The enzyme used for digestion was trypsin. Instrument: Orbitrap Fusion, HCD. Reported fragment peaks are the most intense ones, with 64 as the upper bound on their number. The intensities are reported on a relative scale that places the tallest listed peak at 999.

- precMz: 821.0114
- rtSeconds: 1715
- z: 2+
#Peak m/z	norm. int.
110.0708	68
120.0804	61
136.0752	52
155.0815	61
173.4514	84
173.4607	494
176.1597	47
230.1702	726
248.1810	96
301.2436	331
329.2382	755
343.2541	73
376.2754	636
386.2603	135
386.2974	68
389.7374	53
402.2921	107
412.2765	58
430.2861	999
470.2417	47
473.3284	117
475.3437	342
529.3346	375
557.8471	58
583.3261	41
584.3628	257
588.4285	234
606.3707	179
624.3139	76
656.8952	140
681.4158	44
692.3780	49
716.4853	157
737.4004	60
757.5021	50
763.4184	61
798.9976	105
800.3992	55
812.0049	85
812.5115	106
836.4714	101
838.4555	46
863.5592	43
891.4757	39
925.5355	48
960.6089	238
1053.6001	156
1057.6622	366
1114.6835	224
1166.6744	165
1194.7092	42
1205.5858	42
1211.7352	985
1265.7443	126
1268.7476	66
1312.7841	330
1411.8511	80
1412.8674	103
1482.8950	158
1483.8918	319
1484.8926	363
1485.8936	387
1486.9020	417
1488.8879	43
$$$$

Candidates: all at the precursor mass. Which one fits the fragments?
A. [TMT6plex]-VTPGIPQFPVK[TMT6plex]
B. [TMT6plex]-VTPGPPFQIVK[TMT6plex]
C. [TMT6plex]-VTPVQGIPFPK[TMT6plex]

B

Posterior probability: 0.99
Fragment assignments: {"120.0804": "imm(F)", "155.0815": "internal PG", "230.1702": "tag ion", "301.2436": "a1", "329.2382": "b1", "376.2754": "y1", "402.2921": "a2", "412.2765": "b2-H2O", "430.2861": "b2", "470.2417": "internal PPFQ", "475.3437": "y2", "529.3346": "y7++", "557.8471": "y8++", "583.3261": "internal PPFQI", "584.3628": "b4", "588.4285": "y3", "606.3707": "y9++", "624.3139": "internal PGPPFQ", "656.8952": "y10++", "681.4158": "b5", "716.4853": "y4", "812.0049": "parent-H2O++", "812.5115": "parent-H2O++ isotope", "863.5592": "y5", "925.5355": "b7", "960.6089": "y6", "1053.6001": "b8", "1057.6622": "y7", "1114.6835": "y8", "1166.6744": "b9", "1194.7092": "y9-NH3", "1211.7352": "y9", "1265.7443": "b10", "1312.7841": "y10"}